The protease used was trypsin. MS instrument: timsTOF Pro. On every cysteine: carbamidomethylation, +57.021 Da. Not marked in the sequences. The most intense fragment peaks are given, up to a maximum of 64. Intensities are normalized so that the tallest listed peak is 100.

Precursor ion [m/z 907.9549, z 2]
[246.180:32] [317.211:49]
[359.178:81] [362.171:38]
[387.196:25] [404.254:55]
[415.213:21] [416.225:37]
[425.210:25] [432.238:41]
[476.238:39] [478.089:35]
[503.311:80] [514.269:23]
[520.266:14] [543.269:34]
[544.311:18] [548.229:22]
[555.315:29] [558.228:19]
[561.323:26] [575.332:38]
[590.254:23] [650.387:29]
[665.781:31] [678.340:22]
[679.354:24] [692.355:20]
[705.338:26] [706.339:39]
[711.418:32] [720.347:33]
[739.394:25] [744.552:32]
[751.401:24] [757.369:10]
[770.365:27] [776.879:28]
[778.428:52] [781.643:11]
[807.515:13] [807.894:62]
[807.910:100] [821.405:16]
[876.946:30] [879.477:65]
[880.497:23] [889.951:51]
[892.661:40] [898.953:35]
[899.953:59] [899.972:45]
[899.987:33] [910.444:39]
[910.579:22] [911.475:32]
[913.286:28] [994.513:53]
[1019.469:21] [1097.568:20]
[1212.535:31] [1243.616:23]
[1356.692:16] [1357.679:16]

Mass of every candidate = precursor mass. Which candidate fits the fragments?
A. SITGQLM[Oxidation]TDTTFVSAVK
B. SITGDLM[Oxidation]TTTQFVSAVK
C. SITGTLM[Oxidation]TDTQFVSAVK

Candidate C: SITGTLM[Oxidation]TDTQFVSAVK.

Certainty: 99%
Peak labels: y2 = 246.180 | y3 = 317.211 | internal TLM[Oxidation] = 362.171 | y4 = 404.254 | y5 = 503.311 | b6-H2O = 555.315 | y6 = 650.387 | y12 2+ = 678.340 | a7 = 692.355 | b7 = 720.347 | y14 2+ = 757.369 | y7 = 778.428 | y15 2+ = 807.910 | b8 = 821.405 | y8 = 879.477 | precursor-H2O 2+ = 898.953 | y9 = 994.513 | b10-H2O = 1019.469